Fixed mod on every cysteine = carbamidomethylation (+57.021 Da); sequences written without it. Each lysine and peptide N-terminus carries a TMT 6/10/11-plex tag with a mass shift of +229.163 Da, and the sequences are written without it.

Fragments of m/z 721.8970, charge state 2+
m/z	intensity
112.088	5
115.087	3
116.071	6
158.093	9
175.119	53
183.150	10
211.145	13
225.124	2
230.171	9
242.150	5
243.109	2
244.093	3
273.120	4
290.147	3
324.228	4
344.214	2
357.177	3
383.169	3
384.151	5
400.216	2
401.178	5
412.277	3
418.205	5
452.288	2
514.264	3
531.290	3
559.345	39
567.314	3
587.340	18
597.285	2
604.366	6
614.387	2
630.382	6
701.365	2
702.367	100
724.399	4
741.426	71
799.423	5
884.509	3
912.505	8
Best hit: D(-18.01)LFDPIIQDR
Assignment confidence: 85%
Bond coverage: 7 of 9 | Source protein: Creatine kinase M-type (Ckm, P07310) | Protein's organism: Mus musculus | Measured neutral mass: 1441.779 Da
Peak annotations: 175.119 = y1, 290.147 = y2, 418.205 = y3, 531.290 = y4, 741.426 = y6, 587.340 = b3, 702.367 = b4, 799.423 = b5, 912.505 = b6, 158.093 = y1-NH3, 273.120 = y2-NH3, 401.178 = y3-NH3, 514.264 = y4-NH3, 724.399 = y6-NH3, 412.277 = a2, 559.345 = a3, 884.509 = a6, 183.150 = internal PI-CO, 211.145 = internal PI, 242.150 = internal IQ, 244.093 = internal QD, 324.228 = internal PII, 357.177 = internal IQD, 452.288 = internal PIIQ, 567.314 = internal PIIQD, 112.088 = immonium R-NH3, 230.171 = cleaved tag

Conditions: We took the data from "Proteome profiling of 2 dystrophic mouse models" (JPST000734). The biological material was derived from Mus musculus. Experimental condition: strain: C57BL/6 background; material: tibialis anterior muscle; health: mixed: healthy and Duchenne muscular dystrophy models; time: 80 weeks of age; multiplexed genotypes: wild type, mdx, mdx52 (3 mice each); fraction: IEF fraction 27. The peptides come from proteins digested with trypsin. Acquisition details: instrument Q Exactive, fragmentation HCD.